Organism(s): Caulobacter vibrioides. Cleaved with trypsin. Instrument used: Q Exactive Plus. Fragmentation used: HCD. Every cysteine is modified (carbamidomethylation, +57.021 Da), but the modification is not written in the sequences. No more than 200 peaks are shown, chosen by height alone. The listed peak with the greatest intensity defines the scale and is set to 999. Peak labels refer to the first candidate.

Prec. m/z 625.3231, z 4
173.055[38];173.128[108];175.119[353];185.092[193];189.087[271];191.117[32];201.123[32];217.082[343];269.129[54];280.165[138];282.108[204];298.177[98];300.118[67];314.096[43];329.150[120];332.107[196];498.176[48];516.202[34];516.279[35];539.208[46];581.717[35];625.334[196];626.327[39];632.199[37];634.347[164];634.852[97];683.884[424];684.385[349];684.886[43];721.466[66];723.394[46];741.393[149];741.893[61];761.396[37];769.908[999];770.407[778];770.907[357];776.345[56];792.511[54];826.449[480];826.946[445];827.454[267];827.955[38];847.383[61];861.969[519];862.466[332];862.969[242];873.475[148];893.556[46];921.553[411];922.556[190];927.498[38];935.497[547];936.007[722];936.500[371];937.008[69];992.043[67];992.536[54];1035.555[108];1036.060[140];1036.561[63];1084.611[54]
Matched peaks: 175.119 y1 | 873.475 y7 | 634.347 y10^2+ | 683.884 y11^2+ | 741.393 y12^2+ | 769.908 y13^2+ | 826.449 y14^2+ | 861.969 y15^2+ | 935.497 y16^2+ | 992.043 y17^2+ | 1035.555 y18^2+ | 761.396 y20^3+ | 217.082 b2 | 332.107 b3 | 776.345 b7 | 847.383 b8 | 314.096 b3-H2O | 498.176 b5-H2O | 189.087 a2 | 173.055 internal GD | 173.128 internal SI-CO | 185.092 internal PS | 201.123 internal SI | 280.165 internal PSI-H2O | 282.108 internal DPS-H2O | 298.177 internal PSI | 300.118 internal DPS | 516.279 internal PSIFA | 634.852 y10^2+ M+1 | 684.385 y11^2+ M+1 | 684.886 y11^2+ M+2 | 741.893 y12^2+ M+1 | 770.407 y13^2+ M+1 | 770.907 y13^2+ M+2 | 826.946 y14^2+ M+1 | 827.454 y14^2+ M+2 | 827.955 y14^2+ M+3 | 862.466 y15^2+ M+1 | 862.969 y15^2+ M+2 | 936.007 y16^2+ M+1 | 992.536 y17^2+ M+1 | 1036.060 y18^2+ M+1 | 1036.561 y18^2+ M+2
Possible sequences:
#1 TDDPSIFAIGDVTHRPLPLYDR, probability 99%
Modifications: none; Formula: C112H172N30O35; Cleavages seen: 13 of 21; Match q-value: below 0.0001; Species: Caulobacter vibrioides; Observed mass: 2497.263 Da